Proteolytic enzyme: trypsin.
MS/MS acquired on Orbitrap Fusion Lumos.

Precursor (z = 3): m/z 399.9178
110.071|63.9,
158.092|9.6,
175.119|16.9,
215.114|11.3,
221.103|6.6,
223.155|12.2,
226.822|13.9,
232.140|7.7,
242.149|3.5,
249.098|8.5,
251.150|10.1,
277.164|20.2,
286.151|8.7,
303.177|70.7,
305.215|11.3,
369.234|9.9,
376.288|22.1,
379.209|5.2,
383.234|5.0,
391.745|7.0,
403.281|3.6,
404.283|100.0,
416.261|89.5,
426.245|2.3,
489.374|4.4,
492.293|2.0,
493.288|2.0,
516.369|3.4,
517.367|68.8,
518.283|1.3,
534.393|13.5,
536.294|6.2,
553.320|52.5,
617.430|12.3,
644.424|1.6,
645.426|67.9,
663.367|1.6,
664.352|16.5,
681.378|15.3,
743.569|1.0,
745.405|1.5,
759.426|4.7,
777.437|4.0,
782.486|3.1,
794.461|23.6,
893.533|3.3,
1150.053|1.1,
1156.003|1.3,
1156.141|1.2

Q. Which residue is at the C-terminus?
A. Arginine (R).

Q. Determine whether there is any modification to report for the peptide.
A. Yep: a TMTpro tag on the N-terminus.

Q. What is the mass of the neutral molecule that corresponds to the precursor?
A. Subtract 1.00728 from the m/z and multiply the result by 3: 1196.732 Da.

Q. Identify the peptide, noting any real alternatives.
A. (+304.21)-VLQHIAGR - 99%

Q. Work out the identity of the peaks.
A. 175.119 -> y1+, 232.140 -> y2+, 303.177 -> y3+, 416.261 -> y4+, 553.320 -> y5+, 277.164 -> y5++, 681.378 -> y6+, 794.461 -> y7+, 404.283 -> b1+, 517.367 -> b2+, 645.426 -> b3+, 782.486 -> b4+, 391.745 -> b4++, 158.092 -> y1-NH3+, 215.114 -> y2-NH3+, 286.151 -> y3-NH3+, 536.294 -> y5-NH3+, 664.352 -> y6-NH3+, 777.437 -> y7-NH3+, 383.234 -> b4-NH3++, 376.288 -> a1+, 489.374 -> a2+, 617.430 -> a3+, 223.155 -> internal HI-CO, 242.149 -> internal LQ, 251.150 -> internal HI, 379.209 -> internal LQH, 492.293 -> internal LQHI, 110.071 -> imm H, 305.215 -> intact tag

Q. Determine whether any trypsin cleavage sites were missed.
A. None present.

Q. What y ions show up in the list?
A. y1, y2, y3, y4, y5, y6 and y7.